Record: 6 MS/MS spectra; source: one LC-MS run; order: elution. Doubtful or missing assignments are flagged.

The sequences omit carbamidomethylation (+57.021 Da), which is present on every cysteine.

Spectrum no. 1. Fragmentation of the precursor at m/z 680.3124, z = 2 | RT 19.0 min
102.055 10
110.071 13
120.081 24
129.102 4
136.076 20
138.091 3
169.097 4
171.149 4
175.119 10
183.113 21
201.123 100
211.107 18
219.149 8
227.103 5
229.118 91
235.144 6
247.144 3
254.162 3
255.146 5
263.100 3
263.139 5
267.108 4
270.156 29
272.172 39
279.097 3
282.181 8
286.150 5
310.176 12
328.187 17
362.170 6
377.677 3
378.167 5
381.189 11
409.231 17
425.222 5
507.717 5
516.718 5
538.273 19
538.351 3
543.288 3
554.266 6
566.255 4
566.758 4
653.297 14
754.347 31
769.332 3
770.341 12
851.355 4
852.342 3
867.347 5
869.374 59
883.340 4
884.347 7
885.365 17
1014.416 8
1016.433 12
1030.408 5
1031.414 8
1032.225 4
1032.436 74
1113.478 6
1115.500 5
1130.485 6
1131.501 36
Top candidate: no confident match

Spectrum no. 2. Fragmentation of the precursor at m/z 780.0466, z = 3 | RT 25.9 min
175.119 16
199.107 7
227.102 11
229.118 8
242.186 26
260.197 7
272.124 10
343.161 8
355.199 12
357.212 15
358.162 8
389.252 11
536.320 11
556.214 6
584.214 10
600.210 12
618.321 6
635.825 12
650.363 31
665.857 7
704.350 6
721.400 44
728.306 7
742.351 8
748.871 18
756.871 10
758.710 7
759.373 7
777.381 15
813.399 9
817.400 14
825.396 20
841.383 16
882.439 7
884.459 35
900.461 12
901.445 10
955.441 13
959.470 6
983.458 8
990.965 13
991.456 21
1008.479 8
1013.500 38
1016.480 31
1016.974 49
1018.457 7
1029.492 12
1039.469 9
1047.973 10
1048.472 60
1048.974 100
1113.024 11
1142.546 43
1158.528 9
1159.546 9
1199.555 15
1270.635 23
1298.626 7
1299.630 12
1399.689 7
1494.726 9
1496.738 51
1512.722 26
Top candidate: LKDAM[Oxidation]EHPEKEEYANFTIR via the M+1 peak (prob. 90%); or LKDAMEH[Oxidation]PEKEEYANFTIR via the M+1 peak (prob. 10%)
Localization is not certain.
Chemical formula: C102H157N27O34S
Bond coverage: 15 of 18
Protein's organism: Pseudoramibacter alactolyticus
Annotation, assuming the first: y1 at 175.119; int PE-CO at 199.107; int PE at 227.102; b2 at 242.186; int PEK at 355.199; b3 at 357.212; y3 at 389.252; y4 at 536.320; y10++ at 635.825; y5 at 650.363; y6 at 721.400; y12++ at 748.871; y13++ at 817.400; b7 at 841.383; y7 at 884.459; y15++ at 955.441; y16++ at 990.965; y8 at 1013.500; y17-CH4SO++ at 1016.480; y17-CH4SO++ 13C at 1016.974; y17-H2O++ at 1039.469; y17++ at 1048.472; y17++ 13C at 1048.974; y9 at 1142.546; y10 at 1270.635; y11 at 1399.689; y12 at 1496.738

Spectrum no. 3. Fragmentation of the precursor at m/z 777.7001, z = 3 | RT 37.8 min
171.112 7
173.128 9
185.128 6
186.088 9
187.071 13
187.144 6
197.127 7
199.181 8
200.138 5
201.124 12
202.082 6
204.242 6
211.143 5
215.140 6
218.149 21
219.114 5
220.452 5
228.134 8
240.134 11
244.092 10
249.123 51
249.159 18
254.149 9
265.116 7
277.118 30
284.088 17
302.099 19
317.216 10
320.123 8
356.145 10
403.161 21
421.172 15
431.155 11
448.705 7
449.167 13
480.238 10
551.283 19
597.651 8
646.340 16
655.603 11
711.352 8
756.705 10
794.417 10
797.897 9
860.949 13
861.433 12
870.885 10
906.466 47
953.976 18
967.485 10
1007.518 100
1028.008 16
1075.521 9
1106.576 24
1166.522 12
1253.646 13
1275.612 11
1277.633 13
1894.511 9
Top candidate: FEM[Oxidation]GEGLEKKEENFAEEVAK via the M+1 peak (prob. 80%); or FEM[Oxidation]GEGLEKKEEN[Deamidated]FAEEVAK (prob. 10%)
The extra dalton could be deamidation or an isotope peak.
Protein's organism: Pseudoramibacter alactolyticus
Annotation, assuming the first: y2-H2O at 200.138; y2-NH3 at 201.124; y2 at 218.149; int GEG at 244.092; a2 at 249.123; b2 at 277.118; y3 at 317.216; y6 at 646.340; y15++ at 860.949; y17++ at 953.976; y11-H2O at 1275.612

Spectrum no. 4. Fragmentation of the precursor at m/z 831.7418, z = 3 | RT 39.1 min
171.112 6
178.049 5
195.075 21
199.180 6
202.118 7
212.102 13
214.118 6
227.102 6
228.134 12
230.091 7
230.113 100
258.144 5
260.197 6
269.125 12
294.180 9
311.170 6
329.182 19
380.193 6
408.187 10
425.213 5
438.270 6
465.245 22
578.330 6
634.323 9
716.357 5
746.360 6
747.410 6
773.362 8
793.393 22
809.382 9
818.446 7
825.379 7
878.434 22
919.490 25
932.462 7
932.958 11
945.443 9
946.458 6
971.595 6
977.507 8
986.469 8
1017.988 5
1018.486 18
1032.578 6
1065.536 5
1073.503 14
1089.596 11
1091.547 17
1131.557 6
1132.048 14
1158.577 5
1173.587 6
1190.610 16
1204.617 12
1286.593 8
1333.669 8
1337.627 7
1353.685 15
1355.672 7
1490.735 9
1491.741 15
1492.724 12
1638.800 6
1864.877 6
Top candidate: TQVQGNPEFHYVNVGENIGNFK via the M+2 peak (prob. 95%)
Chemical formula: C111H163N31O35
Bond coverage: 13 of 21
Protein's organism: Pseudoramibacter alactolyticus
Annotation: int IG at 171.112; a2 at 202.118; b2-H2O at 212.102; int VN at 214.118; int PE at 227.102; int QV at 228.134; b2 at 230.113; int GNP at 269.125; y2 at 294.180; b3-H2O at 311.170; b3 at 329.182; y4 at 465.245; y5 at 578.330; int PEFHYV at 773.362; y8 at 878.434; y16++ at 932.462; y16++ 13C at 932.958; y9 at 977.507; y18++ at 1017.988; y18++ 13C at 1018.486; y19-NH3++ at 1073.503; y10 at 1091.547; y20++ at 1131.557; y20++ 13C at 1132.048; y11-NH3 at 1173.587; y11 at 1190.610; y12 at 1353.685; y13 at 1490.735; y13 13C at 1491.741

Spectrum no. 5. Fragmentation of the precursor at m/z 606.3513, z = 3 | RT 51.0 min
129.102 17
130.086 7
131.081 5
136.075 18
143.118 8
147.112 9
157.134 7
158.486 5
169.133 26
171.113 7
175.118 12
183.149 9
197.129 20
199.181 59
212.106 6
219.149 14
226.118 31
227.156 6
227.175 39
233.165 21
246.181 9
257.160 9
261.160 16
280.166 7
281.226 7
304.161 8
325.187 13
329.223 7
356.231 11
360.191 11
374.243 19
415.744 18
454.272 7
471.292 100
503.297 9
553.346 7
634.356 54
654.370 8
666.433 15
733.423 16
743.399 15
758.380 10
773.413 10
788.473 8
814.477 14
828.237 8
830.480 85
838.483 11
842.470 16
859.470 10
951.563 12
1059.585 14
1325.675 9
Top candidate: LLFVGGGLGTAPVYPQVK via the M+1 peak (prob. 99%)
Chemical formula: C87H138N20O22
Bond coverage: 10 of 17
Protein's organism: Pseudoramibacter alactolyticus
Annotation: y1-H2O at 129.102; y1-NH3 at 130.086; immonium Y at 136.075; int GL-CO at 143.118; y1 at 147.112; int PV-CO at 169.133; int GL at 171.113; int PV at 197.129; a2 at 199.181; int PQ at 226.118; b2 at 227.175; int LF-CO at 233.165; y2 at 246.181; int LF at 261.160; int PQV at 325.187; b3-H2O at 356.231; int PVY at 360.191; b3 at 374.243; y7++ at 415.744; y4 at 471.292; y5 at 634.356; y6 at 733.423; b9 at 814.477; y7 at 830.480; y10 at 1059.585

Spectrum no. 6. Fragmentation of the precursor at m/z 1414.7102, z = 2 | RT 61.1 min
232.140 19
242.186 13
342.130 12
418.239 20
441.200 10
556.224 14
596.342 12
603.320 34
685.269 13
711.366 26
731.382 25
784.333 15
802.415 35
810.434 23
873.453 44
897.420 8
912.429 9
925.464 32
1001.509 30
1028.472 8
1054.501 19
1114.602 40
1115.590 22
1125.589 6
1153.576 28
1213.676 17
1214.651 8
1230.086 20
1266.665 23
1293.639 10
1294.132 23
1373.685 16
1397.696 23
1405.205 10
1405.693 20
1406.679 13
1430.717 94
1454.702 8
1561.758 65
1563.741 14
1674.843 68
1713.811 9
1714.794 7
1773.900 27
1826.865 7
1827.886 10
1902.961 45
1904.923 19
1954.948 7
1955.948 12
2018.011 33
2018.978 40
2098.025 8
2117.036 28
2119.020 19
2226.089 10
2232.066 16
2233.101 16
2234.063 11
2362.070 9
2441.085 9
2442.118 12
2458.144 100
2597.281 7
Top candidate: AGIKPEDVDEVLMGCVLQAAQGQSVGR via the M+1 peak (prob. 99%)
Chemical formula: C118H199N35O41S2
Bond coverage: 20 of 26
Protein's organism: Pseudoramibacter alactolyticus
Annotation: y2 at 232.140; int IK at 242.186; int PED at 342.130; y4 at 418.239; int PEDV at 441.200; int PEDVD at 556.224; b6 at 596.342; y6 at 603.320; int PEDVDE at 685.269; b7 at 711.366; y7 at 731.382; y8 at 802.415; b8 at 810.434; y9 at 873.453; b9 at 925.464; y10 at 1001.509; b10 at 1054.501; y11 at 1114.602; b11 at 1153.576; y12 at 1213.676; b12 at 1266.665; y24++ at 1293.639; y24++ 13C at 1294.132; y13 at 1373.685; b13 at 1397.696; precursor-H2O++ at 1405.205; precursor-NH3++ at 1405.693; y14 at 1430.717; b14 at 1454.702; y15 at 1561.758; y16 at 1674.843; b16 at 1713.811; y17 at 1773.900; y18 at 1902.961; b18 at 1954.948; b18 13C at 1955.948; y19 at 2018.011; y20 at 2117.036; y21 at 2232.066; y23 at 2458.144

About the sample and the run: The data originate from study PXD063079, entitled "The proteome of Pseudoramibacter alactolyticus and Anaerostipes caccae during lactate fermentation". Species listed for the study: Anaerostipes caccae and Pseudoramibacter alactolyticus. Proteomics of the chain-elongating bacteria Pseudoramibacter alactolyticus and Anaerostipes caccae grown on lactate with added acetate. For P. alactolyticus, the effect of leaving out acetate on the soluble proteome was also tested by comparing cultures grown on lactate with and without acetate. Sample conditions: material: cells; time: mid-exponential phase. The proteins underwent trypsin digestion. How were the spectra acquired? On Q Exactive, using HCD.